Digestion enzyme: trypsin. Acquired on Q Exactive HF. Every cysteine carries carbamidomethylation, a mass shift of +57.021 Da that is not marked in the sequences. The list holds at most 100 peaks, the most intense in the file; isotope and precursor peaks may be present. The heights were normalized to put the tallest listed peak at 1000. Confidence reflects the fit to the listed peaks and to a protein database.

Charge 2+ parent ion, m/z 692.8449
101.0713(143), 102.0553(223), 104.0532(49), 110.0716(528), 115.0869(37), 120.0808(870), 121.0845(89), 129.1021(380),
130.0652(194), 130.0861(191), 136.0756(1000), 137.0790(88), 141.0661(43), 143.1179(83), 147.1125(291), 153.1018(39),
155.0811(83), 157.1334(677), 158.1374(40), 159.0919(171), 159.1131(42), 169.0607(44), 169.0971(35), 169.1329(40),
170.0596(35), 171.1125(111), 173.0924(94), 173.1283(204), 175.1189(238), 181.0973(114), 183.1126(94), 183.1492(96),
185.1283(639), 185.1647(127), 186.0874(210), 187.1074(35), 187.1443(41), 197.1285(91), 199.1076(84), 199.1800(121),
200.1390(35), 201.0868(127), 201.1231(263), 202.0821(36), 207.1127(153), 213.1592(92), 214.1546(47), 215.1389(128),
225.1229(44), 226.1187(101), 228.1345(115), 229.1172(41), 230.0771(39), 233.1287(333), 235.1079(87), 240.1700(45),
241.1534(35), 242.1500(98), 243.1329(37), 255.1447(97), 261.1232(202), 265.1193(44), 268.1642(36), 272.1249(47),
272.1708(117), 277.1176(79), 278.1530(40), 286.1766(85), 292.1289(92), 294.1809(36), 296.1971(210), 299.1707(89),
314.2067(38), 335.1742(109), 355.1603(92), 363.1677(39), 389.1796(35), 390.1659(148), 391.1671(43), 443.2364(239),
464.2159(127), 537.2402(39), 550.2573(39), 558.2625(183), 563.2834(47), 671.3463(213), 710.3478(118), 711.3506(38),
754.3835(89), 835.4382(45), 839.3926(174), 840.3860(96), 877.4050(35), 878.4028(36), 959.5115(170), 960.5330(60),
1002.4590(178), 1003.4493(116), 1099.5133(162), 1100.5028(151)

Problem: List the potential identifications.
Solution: ALTPYEFVEGMK - very strong

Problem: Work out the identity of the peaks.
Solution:
102.06,imm(E)
104.05,imm(M)
120.08,imm(F)
121.08,imm(F) M+1
129.10,y1-18
130.09,y1-17
136.08,imm(Y)
137.08,imm(Y) M+1
147.11,y1
157.13,a2
158.14,a2 M+1
185.13,b2
261.12,y2-17
268.16,b3-18
278.15,y2
286.18,b3
335.17,y3
390.17,internal PYE
391.17,internal PYE M+1
464.22,y4
550.26,y9^2
563.28,y5
710.35,y6
711.35,y6 M+1
839.39,y7
1002.46,y8
1099.51,y9
Likely interfering peptide: EAAYQIINDELM(ox)LDGNPR [z=3] - y1 175.12, b2 201.09, b3 272.12, y2 272.17, y4 443.24, y5 558.26, y6 671.35